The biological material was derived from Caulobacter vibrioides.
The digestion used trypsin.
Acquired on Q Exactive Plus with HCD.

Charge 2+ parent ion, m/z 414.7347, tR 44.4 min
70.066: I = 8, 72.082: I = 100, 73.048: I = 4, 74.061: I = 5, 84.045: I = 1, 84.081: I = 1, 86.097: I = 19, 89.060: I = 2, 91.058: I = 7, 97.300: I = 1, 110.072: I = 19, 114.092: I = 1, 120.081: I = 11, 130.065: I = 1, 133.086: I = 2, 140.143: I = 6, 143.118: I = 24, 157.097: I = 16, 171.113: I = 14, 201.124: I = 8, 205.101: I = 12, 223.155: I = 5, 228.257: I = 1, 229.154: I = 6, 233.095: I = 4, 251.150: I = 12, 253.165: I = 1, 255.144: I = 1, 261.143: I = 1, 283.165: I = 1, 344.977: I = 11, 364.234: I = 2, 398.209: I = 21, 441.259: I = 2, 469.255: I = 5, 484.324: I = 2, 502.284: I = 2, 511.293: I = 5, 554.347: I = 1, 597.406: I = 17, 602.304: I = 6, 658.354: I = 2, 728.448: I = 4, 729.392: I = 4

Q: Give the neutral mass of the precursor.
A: 827.455 Da, calculated as (m/z − 1.00728) × 2.

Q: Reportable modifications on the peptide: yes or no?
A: Negative.

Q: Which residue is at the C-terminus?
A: Glutamate (E).

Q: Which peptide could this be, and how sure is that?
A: VAFLHLE (0.95)

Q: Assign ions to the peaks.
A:
- 72.082: imm(V)
- 84.045: imm(E-H2O)
- 86.097: imm(L/I)
- 110.072: imm(H)
- 120.081: imm(F)
- 143.118: a2
- 171.113: b2
- 223.155: int(LH-CO)
- 251.150: int(LH)
- 261.143: y2
- 364.234: int(LHL)
- 398.209: y3
- 469.255: int(AFLH)
- 511.293: y4
- 658.354: y5
- 729.392: y6